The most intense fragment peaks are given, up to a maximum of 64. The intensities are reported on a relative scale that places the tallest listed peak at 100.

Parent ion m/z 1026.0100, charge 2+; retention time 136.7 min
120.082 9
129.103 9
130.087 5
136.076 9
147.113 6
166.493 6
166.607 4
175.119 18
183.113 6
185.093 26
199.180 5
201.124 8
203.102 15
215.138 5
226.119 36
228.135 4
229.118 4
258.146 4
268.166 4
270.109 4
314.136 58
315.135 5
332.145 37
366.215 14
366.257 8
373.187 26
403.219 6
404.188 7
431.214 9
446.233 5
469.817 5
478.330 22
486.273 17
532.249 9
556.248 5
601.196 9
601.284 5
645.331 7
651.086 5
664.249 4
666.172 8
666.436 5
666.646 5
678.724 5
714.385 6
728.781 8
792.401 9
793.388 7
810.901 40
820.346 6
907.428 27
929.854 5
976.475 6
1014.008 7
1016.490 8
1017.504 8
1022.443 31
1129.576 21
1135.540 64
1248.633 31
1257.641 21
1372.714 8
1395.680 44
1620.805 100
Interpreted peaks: 120.082 = imm F; 175.119 = y1; 185.093 = b2-H2O; 201.124 = Q(deam)V-CO internal; 203.102 = b2; 226.119 = PQ internal; 229.118 = Q(deam)V internal; 314.136 = b3-H2O; 332.145 = b3; 373.187 = PQF internal; 403.219 = a4; 404.188 = y3; 431.214 = b4; 486.273 = PQFI internal; 532.249 = y4; 645.331 = y5; 714.385 = PQFILD internal; 792.401 = y6; 810.901 = y13(2+); 907.428 = y7; 1017.504 = parent-NH3(2+); 1022.443 = y8; 1135.540 = y9; 1248.633 = y10; 1395.680 = y11; 1620.805 = y13
Ranked matches:
- TTQ(deam)VPQFILDDFIQNDR: confident
PTMs: deamidation on Q3; Chemical formula: C91H139N23O31; Theoretical neutral mass: 2050.0007 Da; Intensity explained: 70%; From protein: ATP-dependent RNA helicase A (DHX9, Q08211); Measured neutral mass: 2050.005 Da

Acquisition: Sample origin: Homo sapiens. Experimental condition: strain: HEK293; material: cells; dose: 25 µg peptide. enzyme=trypsin. Fragmentation was done with HCD.